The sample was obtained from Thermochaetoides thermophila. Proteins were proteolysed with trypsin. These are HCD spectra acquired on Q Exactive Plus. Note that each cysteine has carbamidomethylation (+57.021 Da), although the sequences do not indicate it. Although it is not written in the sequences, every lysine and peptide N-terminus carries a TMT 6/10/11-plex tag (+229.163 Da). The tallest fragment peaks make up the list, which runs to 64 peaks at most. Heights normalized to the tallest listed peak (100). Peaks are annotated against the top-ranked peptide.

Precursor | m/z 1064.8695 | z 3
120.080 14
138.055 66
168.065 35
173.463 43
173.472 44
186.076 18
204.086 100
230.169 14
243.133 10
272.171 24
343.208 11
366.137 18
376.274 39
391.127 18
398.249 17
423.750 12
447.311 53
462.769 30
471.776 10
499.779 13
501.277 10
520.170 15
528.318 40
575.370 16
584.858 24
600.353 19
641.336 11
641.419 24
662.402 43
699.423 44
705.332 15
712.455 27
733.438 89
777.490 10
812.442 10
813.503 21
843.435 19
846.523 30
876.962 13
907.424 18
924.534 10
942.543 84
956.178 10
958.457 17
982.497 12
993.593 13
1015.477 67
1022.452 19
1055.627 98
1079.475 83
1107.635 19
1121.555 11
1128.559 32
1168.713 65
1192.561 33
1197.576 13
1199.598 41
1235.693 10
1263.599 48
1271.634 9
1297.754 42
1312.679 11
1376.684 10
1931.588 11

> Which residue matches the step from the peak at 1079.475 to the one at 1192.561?
The step is 113.086; leucine or isoleucine (L/I) has residue mass 113.084 and matches it.

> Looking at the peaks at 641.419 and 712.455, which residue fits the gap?
A difference of 71.036 is observed; it matches alanine (A), residue mass 71.037.

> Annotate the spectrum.
230.169: tag ion
272.171: y2
343.208: y3
391.127: int M(ox)GAD
501.277: y5
641.336: y7-CH4SO
641.419: b4
705.332: y7
712.455: b5
813.503: b6
843.435: y9-CH4SO
907.424: y9
924.534: b7-H2O
942.543: b7
958.457: y10-CH4SO
1015.477: y11-CH4SO
1022.452: y10
1055.627: b8
1079.475: y11
1128.559: y12-CH4SO
1168.713: b9
1192.561: y12
1199.598: y13-CH4SO
1263.599: y13
1297.754: b10
1312.679: y14-CH4SO
1376.684: y14

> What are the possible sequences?
VAQIATELLEM(ox)GADEIALGDTTGM(ox)GTAPR
Chance of being right: 99%

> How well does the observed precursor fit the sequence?
The theoretical value, m/z 1064.8704, yields a relative error of -0.8 ppm.

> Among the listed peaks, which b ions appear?
b4, b5, b6, b7, b8, b9 and b10.